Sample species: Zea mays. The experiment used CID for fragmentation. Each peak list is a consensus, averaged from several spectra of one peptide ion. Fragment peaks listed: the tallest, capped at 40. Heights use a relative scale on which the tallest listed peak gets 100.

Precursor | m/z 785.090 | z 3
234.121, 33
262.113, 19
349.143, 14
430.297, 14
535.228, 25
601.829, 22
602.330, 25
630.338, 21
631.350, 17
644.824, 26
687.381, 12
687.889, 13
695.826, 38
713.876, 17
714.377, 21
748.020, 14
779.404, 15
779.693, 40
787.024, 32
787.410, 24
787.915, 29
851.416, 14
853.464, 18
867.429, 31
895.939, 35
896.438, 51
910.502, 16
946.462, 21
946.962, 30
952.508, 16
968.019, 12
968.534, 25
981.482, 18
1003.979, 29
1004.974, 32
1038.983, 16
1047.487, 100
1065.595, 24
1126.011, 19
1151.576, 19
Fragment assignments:
535.228: y5
601.829: b10++
602.330: b10++ 13C
630.338: b11++
644.824: y12++
779.404: precursor-NH3+++
952.508: b8
981.482: y9
1065.595: b9
1151.576: y11
Matches:
  YRPELPPVLHGISFVIN(+0.98)GSEK 90%
Chemical formula: C109H169N27O31; Theoretical neutral mass: 2352.2478 Da; Bond coverage: 6 of 20; Order not shown by the fragments: Y1-V8, S13-I16, N17-K21